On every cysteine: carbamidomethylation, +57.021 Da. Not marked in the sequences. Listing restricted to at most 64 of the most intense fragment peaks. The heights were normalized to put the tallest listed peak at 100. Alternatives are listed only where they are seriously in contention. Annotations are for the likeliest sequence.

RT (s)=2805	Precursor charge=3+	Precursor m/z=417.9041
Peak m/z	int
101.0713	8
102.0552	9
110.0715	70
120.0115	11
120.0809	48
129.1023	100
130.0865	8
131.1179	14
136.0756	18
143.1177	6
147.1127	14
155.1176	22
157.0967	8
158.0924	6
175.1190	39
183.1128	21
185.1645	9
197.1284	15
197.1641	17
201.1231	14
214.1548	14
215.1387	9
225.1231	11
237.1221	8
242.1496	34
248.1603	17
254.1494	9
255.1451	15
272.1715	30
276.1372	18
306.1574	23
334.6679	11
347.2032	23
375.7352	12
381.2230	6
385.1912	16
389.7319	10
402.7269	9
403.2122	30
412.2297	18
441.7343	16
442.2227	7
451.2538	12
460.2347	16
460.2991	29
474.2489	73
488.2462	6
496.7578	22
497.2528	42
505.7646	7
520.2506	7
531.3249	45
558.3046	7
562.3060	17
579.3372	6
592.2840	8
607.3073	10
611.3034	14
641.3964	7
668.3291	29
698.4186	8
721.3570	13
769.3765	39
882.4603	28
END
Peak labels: 175.1190 -> y1; 272.1715 -> y2; 403.2122 -> y3; 474.2489 -> y4; 611.3034 -> y5; 306.1574 -> y5(2+); 668.3291 -> y6; 334.6679 -> y6(2+); 769.3765 -> y7; 385.1912 -> y7(2+); 882.4603 -> y8; 441.7343 -> y8(2+); 505.7646 -> y9(2+); 562.3060 -> y10(2+); 641.3964 -> b6; 389.7319 -> b7(2+); 158.0924 -> y1-NH3; 255.1451 -> y2-NH3; 496.7578 -> y9-H2O(2+); 497.2528 -> y9-NH3(2+); 381.2230 -> b7-NH3(2+); 412.2297 -> precursor-NH3(3+); 197.1284 -> internal LT-H2O; 214.1548 -> internal LQ-CO; 215.1387 -> internal LT; 242.1496 -> internal LQ; 101.0713 -> immonium Q; 110.0715 -> immonium H
Peptide call: KLQLTGHAMPR [confident, 99%]
Modifications: none
Formula: C54H94N18O14S
Calculated mass: 1250.6918 Da
Error: -1.0 ppm
Intensity explained: 52%
Cleavages seen: 10 of 10
Species: Mus musculus
Measured neutral mass: 1250.690 Da
Order not fixed by the main ion series: none

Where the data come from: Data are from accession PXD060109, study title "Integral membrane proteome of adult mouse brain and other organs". Sample from Mus musculus. Conditions of this sample: genotype: wild type; material: skeletal muscle; extract: integral membrane fraction (carbonate-extracted); time: adult. Protease used: trypsin.